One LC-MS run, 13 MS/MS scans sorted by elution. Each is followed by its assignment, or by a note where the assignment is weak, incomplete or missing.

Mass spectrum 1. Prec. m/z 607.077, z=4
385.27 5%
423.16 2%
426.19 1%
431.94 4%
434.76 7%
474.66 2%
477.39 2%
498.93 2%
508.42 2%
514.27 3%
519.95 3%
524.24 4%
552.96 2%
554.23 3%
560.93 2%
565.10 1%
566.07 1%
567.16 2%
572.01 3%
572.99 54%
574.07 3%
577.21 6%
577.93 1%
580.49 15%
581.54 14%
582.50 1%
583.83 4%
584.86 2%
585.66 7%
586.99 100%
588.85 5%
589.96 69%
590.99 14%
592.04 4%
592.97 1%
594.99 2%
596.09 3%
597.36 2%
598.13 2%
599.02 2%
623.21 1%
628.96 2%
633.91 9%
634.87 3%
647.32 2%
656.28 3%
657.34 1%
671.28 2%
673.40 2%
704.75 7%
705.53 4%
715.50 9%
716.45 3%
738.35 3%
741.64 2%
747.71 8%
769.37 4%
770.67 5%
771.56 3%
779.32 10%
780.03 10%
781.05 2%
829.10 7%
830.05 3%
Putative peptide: RELQELVQYPVEH[Carbamidomethyl]PDKFLK (0.40); RELQELVQYPVE[Carbamidomethyl]HPDKFLK (0.20); RELQELVQYPVEHPDK[Carbamidomethyl]FLK (0.05)
Localization is not certain.
Neutral mass: 2424.279 Da
Ion assignments (top candidate): 580.49 = b9²⁺; 633.91 = y10²⁺ or y15³⁺; 656.28 = b5; 657.34 = b5 13C; 715.50 = y11²⁺; 747.71 = y6; 769.37 = b6; 779.32 = y12²⁺

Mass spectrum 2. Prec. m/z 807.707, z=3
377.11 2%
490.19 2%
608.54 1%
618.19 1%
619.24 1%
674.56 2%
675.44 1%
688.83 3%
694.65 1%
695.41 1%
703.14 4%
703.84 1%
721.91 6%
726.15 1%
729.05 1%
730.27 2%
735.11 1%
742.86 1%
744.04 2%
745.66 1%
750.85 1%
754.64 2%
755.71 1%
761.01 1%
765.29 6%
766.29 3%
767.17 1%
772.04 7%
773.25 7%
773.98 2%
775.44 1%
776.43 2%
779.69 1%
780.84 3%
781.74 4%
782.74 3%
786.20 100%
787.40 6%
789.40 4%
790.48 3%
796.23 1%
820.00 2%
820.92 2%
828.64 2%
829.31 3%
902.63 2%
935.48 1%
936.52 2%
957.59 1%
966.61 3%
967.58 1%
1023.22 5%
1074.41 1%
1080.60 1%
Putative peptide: ATNYNRGDQSTDYGIFQIN[Deamidated]SR (0.55)
Neutral mass: 2420.099 Da
Ion assignments: 490.19 = y4; 820.00 = b15-H2O²⁺; 966.61 = b17²⁺; 1023.22 = b18²⁺

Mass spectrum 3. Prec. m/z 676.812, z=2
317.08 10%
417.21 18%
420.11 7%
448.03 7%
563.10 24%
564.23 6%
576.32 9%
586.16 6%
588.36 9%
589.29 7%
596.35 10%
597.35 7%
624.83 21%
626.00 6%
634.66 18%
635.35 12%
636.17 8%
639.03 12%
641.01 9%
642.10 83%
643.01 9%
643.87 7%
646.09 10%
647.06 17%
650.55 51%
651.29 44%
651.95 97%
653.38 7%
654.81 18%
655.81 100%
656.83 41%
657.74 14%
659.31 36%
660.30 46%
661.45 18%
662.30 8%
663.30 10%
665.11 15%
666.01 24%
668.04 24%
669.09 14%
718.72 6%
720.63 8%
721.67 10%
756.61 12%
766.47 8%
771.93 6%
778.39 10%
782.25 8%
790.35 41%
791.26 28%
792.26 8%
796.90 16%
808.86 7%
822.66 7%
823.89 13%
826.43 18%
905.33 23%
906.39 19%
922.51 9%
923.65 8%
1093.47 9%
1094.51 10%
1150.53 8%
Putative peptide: [Carbamidomethyl]-SDGMDPYIELR (0.50); SD[Carbamidomethyl]GMDPYIELR (0.05)
Localization is not certain.
Neutral mass: 1351.609 Da
Ion assignments (top candidate): 317.08 = b3; 417.21 = y3; 420.11 = a4; 448.03 = b4; 563.10 = b5; 564.23 = b5 13C; 642.10 = b6-H2O; 643.01 = b6-H2O 13C; 660.30 = b6; 661.45 = b6 13C; 668.04 = p-H2O²⁺; 790.35 = y6; 905.33 = y7; 1093.47 = y9; 1150.53 = a10

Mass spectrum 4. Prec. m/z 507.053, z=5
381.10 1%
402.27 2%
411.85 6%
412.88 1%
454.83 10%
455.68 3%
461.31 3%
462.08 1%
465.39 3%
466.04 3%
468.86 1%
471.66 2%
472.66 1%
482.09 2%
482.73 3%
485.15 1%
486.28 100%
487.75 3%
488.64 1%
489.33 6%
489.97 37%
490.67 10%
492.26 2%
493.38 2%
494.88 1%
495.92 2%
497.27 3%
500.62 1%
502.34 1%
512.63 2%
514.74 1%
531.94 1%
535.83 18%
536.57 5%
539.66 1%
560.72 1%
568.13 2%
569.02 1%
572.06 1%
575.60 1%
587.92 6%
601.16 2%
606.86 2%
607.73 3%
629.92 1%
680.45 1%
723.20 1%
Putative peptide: not identified
Neutral mass: 2530.229 Da

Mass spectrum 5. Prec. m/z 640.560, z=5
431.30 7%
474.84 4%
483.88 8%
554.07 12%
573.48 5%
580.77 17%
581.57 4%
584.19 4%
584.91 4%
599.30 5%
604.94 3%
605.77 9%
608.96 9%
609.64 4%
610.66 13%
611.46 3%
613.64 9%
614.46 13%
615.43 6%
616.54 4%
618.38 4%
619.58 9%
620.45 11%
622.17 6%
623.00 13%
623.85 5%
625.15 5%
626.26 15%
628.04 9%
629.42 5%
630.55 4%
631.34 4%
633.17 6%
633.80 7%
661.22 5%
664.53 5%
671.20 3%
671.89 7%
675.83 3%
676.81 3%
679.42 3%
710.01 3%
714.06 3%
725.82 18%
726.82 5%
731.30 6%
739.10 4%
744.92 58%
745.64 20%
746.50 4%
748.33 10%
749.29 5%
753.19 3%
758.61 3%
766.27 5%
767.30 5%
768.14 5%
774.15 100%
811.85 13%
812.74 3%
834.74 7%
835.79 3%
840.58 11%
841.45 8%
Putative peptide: DHLLSISLSGYINYLDKNNPSKPLRVIK with an M+1 precursor (0.40)
Neutral mass: 3197.764 Da (M+1 peak)
Ion assignments: 679.42 = b6; 744.92 = y19³⁺; 748.33 = b7-H2O; 749.29 = b7-H2O 13C; 774.15 = y20³⁺; 811.85 = y14²⁺ or y21³⁺; 840.58 = y22³⁺

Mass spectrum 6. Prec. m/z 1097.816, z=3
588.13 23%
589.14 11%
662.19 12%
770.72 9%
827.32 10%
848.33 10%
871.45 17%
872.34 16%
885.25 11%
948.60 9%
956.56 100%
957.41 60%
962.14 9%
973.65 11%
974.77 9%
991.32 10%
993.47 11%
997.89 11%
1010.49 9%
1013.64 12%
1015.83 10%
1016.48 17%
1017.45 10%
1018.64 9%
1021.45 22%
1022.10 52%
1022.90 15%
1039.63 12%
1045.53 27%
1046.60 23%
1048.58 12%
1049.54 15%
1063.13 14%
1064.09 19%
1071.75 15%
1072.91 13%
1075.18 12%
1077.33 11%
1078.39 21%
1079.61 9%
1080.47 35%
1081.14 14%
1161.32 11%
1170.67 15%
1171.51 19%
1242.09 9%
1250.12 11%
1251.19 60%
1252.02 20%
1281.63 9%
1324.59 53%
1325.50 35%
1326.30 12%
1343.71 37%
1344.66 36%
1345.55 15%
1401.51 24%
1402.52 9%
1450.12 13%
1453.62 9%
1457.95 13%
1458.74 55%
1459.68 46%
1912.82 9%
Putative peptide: ASAFNNWC[Carbamidomethyl]ENAEEDLSEPVHC[Carbamidomethyl]VSLN[Deamidated]EIR (0.85)
Bond coverage: 12 of 27 | Neutral mass: 3290.426 Da
Ion assignments: 827.32 = y14²⁺; 885.25 = y15²⁺; 991.32 = y8; 1049.54 = y18²⁺; 1080.47 = b9; 1171.51 = y20²⁺; 1251.19 = y21²⁺; 1324.59 = y11; 1325.50 = y11 13C; 1343.71 = y22²⁺; 1401.51 = y23²⁺; 1453.62 = y12; 1457.95 = y24²⁺

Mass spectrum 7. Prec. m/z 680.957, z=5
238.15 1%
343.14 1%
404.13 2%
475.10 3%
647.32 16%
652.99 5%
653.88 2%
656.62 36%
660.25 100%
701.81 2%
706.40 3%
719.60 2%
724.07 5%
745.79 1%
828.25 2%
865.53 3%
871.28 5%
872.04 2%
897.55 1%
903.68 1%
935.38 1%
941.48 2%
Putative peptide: EGISQEALHTQMLTAVQEISHLIE[Carbamidomethyl]PLASAAR (0.10); [Carbamidomethyl]-EGISQEALHTQMLTAVQEISHLIEPLASAAR (0.10); EGISQEALHTQMLTAVQEISH[Carbamidomethyl]LIEPLASAAR (0.10); EGISQEALH[Carbamidomethyl]TQMLTAVQEISHLIEPLASAAR (0.05)
Localization is not certain.
Neutral mass: 3399.749 Da
Ion assignments (top candidate): 404.13 = y4; 475.10 = y5; 828.25 = b8; 871.28 = y8

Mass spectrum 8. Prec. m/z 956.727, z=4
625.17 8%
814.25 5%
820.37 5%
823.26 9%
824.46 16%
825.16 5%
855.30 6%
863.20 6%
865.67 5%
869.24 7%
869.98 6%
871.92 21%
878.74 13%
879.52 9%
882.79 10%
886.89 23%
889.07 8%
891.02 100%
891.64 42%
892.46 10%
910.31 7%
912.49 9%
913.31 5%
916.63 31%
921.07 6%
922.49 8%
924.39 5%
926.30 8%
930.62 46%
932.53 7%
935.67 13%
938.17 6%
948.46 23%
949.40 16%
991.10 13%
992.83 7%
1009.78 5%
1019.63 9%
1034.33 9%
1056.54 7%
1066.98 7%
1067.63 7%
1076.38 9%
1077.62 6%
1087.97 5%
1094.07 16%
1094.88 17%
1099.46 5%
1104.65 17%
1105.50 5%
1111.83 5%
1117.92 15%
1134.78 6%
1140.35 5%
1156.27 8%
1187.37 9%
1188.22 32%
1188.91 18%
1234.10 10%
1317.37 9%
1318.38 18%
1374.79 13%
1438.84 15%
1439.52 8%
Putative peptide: DFPIAN[Deamidated]GDRQ[Deamidated]SPVDIDTATAQHDPALQPLLISYDK (0.30); DFPIAN[Deamidated]GDRQSPVDIDTATAQHDPALQPLLISYDK with an M+1 precursor (0.25)
Deamidation and a 13C precursor both add about 1 Da.
Neutral mass: 3822.879 Da
Ion assignments (top candidate): 625.17 = y5; 823.26 = b23³⁺; 871.92 = b16²⁺; 922.49 = b17²⁺; 930.62 = y8-H2O; 948.46 = y8; 949.40 = y8 13C; 991.10 = y18²⁺; 1076.38 = y9; 1117.92 = y31³⁺; 1188.22 = y33³⁺ or b33³⁺; 1234.10 = b23²⁺; 1318.38 = b25²⁺; 1374.79 = b26²⁺; 1438.84 = b27²⁺

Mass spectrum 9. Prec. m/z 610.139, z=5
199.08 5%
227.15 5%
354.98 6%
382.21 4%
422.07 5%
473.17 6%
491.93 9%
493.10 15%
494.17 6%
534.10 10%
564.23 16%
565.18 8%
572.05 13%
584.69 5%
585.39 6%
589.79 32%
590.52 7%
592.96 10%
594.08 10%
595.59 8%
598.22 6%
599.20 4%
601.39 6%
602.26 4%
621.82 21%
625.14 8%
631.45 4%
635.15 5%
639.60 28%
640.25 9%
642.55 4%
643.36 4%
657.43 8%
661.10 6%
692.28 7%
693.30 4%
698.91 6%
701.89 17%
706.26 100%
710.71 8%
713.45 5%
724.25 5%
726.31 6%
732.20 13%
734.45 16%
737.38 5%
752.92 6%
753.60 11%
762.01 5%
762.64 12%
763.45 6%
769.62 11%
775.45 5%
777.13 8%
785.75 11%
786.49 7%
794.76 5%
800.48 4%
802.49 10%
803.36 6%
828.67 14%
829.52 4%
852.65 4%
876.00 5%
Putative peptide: LLGNMIVIVLGH[Carbamidomethyl]HLGKDFTPAAQAAFQK (0.25); LLGNMIVIVLGHH[Carbamidomethyl]LGKDFTPAAQAAFQK (0.25); LLGNMIVIVLGHHLGKD[Carbamidomethyl]FTPAAQAAFQK (0.10); [Carbamidomethyl]-LLGNMIVIVLGHHLGKDFTPAAQAAFQK (0.05)
Localization is not certain.
Neutral mass: 3045.659 Da
Ion assignments (top candidate): 227.15 = b2; 493.10 = y4; 494.17 = y4 13C; 564.23 = y5; 565.18 = y5 13C; 692.28 = y6; 693.30 = y6 13C; 706.26 = b19³⁺; 769.62 = y21³⁺; 802.49 = y22³⁺; 828.67 = b23³⁺

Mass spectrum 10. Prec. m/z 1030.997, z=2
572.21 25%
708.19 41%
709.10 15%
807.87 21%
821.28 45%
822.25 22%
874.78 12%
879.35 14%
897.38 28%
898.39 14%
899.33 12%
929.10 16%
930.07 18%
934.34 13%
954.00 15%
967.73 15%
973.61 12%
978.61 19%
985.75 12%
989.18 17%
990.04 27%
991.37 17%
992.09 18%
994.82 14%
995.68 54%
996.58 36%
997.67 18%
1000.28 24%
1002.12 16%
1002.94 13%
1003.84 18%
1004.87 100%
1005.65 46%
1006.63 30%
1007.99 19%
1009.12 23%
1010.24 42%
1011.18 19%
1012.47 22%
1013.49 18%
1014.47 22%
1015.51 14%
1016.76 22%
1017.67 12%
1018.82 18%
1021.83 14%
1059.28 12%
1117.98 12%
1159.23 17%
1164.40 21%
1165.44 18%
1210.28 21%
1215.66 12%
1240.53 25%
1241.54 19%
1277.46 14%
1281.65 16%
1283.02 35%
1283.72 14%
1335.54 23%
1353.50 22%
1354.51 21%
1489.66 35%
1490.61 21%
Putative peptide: TIDIEPDIETLLSQ[Deamidated]QSGNS (0.30); TIDIEPDIETLLSQQSGN[Deamidated]S (0.25); TIDIEPDIETLLSQQ[Deamidated]SGNS (0.25)
Localization is not certain.
Neutral mass: 2059.979 Da
Ion assignments (top candidate): 572.21 = b5; 708.19 = y7; 709.10 = y7 13C; 821.28 = y8; 822.25 = y8 13C; 879.35 = b8-H2O; 897.38 = b8; 898.39 = b8 13C; 934.34 = y9; 1021.83 = p-H2O²⁺; 1164.40 = y11; 1165.44 = y11 13C; 1240.53 = b11; 1241.54 = b11 13C; 1277.46 = y12; 1335.54 = b12-H2O; 1489.66 = y14; 1490.61 = y14 13C

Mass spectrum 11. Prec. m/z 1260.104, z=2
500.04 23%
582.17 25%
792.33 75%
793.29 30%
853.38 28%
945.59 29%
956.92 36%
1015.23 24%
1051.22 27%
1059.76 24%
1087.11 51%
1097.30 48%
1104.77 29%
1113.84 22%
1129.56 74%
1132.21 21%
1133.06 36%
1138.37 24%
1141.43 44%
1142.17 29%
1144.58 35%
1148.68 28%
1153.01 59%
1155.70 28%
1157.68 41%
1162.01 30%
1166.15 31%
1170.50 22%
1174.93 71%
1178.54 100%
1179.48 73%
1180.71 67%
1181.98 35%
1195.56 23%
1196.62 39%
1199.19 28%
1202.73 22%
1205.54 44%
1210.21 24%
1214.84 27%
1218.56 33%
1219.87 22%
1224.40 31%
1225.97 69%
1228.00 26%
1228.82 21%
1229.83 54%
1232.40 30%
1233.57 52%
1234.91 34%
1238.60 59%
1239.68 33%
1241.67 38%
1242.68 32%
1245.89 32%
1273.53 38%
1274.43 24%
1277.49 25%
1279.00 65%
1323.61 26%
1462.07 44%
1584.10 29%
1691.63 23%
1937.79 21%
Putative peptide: FYTEDGN[Deamidated]WDLVGNNTPIFFIR (0.25); FYTEDGNWDLVGNNTPIFFIR with an M+1 precursor (0.10)
Neutral mass: 2518.193 Da
Ion assignments (top candidate): 582.17 = y4; 792.33 = y6; 793.29 = y6 13C; 1129.56 = b9; 1178.54 = y10; 1179.48 = y10 13C; 1224.40 = b10-H2O; 1277.49 = y11; 1323.61 = b11-H2O; 1691.63 = y14; 1937.79 = b17

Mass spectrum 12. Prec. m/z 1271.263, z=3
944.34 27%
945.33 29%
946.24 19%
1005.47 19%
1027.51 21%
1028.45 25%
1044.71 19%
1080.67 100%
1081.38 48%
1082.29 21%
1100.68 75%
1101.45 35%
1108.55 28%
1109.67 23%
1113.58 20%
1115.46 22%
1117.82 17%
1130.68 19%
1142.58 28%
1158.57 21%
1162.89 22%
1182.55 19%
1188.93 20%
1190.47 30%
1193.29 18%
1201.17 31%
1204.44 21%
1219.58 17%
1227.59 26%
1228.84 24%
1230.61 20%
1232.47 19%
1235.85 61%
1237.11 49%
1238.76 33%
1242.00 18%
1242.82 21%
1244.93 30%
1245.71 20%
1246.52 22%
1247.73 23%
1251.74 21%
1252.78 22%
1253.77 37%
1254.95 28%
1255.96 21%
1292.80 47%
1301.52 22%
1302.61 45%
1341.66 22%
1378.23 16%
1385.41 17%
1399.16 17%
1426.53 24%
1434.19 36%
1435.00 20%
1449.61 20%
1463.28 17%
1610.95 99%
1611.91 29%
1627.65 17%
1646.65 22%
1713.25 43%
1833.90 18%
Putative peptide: DSEQVDSWMSRQEAFLENEDLGN[Deamidated]SVGSVEALLQK (0.25); DSEQVDSWMSRQEAFLENEDLGNSVGSVEALLQK with an M+1 precursor (0.15); DSEQVDSWMSRQEAFLENEDLGNSVGSVEALLQ[Deamidated]K (0.10); DSEQVDSWMSRQEAFLEN[Deamidated]EDLGNSVGSVEALLQK (0.05)
Neutral mass: 3810.767 Da
Ion assignments (top candidate): 1113.58 = y11-NH3; 1117.82 = y21²⁺; 1130.68 = y11; 1182.55 = y22²⁺; 1246.52 = y23²⁺ or b21-H2O²⁺; 1302.61 = y13; 1341.66 = b23²⁺; 1385.41 = b24²⁺; 1449.61 = b12; 1463.28 = b26²⁺; 1627.65 = y29²⁺; 1713.25 = b31²⁺

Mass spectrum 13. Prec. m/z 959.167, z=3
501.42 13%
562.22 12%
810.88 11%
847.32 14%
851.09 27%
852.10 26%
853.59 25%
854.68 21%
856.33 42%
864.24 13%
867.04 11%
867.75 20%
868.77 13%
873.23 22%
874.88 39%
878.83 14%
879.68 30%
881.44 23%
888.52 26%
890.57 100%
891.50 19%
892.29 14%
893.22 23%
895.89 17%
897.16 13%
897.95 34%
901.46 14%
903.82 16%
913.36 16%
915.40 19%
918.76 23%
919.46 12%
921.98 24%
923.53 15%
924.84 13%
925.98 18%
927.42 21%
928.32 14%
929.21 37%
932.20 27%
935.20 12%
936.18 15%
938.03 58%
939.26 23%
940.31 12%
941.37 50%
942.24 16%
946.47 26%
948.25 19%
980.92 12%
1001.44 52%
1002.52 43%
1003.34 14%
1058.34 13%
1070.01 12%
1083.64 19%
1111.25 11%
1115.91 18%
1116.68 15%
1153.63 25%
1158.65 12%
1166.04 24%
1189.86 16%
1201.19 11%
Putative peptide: [Carbamidomethyl]-NLEVLNFFNNQIEELPTQISSLQK (0.20); NLEVLNFFNNQIEE[Carbamidomethyl]LPTQISSLQK (0.05); NLEVLNFFNNQIE[Carbamidomethyl]ELPTQISSLQK (0.05); NLE[Carbamidomethyl]VLNFFNNQIEELPTQISSLQK (0.05)
Localization is not certain.
Neutral mass: 2874.479 Da
Ion assignments (top candidate): 562.22 = y5; 881.44 = b14²⁺; 929.21 = b15-H2O²⁺; 938.03 = b15²⁺; 1001.44 = y9; 1201.19 = b20²⁺

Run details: enzyme=trypsin. The method of fragmentation was CID. Fragments were measured at unit resolution, so match them within 0.5 m/z.